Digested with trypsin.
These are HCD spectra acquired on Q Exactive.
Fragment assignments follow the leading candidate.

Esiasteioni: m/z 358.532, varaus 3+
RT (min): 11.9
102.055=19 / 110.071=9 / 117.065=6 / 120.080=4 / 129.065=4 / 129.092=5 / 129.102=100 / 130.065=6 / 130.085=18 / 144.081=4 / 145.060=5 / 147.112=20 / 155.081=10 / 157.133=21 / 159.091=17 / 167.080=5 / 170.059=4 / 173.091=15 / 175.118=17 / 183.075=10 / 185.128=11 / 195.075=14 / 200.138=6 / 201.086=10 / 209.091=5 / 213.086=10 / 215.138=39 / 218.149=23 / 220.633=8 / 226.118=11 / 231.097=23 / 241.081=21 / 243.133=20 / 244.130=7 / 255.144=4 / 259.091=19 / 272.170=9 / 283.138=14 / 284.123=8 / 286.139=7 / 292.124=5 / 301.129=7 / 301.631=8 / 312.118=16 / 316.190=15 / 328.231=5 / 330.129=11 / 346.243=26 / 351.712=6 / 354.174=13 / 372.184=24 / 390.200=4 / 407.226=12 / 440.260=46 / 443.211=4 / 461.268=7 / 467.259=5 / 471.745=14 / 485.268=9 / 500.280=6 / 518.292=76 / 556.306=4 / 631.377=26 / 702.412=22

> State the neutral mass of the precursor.
By the relation M = (m/z − 1.00728) × 3, M is 1072.574 Da.

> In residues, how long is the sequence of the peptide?
Length: 10 residues.

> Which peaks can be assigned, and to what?
129.102 y1-18
518.292 y5
215.138 a2
631.377 y6
346.243 y3
372.184 int GDKA
218.149 y2
702.412 y7
147.112 y1
243.133 b2
102.055 Imm-E
130.085 y1-17
312.118 int EEA-18
316.190 y6^2
471.745 y9-18^2
407.226 y8-18^2
330.129 int EEA
461.268 y4
286.139 int LGD
500.280 y5-18
200.138 y2-18
351.712 y7^2
328.231 y3-18
443.211 b4

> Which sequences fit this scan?
1. IEEALGDKAK 99%

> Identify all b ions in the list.
b2 and b4.